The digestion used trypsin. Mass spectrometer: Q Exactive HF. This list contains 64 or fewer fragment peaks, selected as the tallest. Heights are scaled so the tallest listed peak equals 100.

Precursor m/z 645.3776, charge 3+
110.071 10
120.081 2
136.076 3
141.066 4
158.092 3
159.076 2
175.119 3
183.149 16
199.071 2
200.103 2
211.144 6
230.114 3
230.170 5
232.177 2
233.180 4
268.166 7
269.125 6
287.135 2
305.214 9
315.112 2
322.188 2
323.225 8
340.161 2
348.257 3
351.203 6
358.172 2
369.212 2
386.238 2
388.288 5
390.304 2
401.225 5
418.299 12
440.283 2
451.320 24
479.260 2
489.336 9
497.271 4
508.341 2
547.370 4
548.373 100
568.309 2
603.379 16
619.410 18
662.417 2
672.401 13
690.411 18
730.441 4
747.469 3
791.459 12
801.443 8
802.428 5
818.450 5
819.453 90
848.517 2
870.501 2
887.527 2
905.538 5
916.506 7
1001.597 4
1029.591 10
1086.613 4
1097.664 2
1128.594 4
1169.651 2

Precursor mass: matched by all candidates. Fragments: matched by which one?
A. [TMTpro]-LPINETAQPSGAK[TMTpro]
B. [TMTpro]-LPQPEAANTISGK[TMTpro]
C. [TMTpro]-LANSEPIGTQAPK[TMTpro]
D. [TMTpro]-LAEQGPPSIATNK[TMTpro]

C, i.e. [TMTpro]-LANSEPIGTQAPK[TMTpro]. Ion types: b and y; matched: 2 for A, 3 for B, 14 for C and 3 for D.

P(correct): 99%
Annotation: int. GT-H2O at 141.066, int. GT at 159.076, int. PI-CO at 183.149, int. QA at 200.103, int. PI at 211.144, int. TQ at 230.114, int. PIG at 268.166, int. GTQ-H2O at 269.125, int. GTQ at 287.135, cleaved tag at 305.214, int. GTQA at 358.172, int. PIGT at 369.212, a1 at 390.304, b1 at 418.299, y1 at 451.320, b2 at 489.336, int. PIGTQ at 497.271, y2 at 548.373, int. PIGTQA at 568.309, b3 at 603.379, y3 at 619.410, a4 at 662.417, b4-H2O at 672.401, b4 at 690.411, y4-NH3 at 730.441, y4 at 747.469, a5 at 791.459, b5-H2O at 801.443, b5-NH3 at 802.428, b5 at 819.453, y5 at 848.517, y6-H2O at 887.527, y6 at 905.538, b6 at 916.506, y7-NH3 at 1001.597, b7 at 1029.591, b8 at 1086.613, y8-H2O at 1097.664, b9-H2O at 1169.651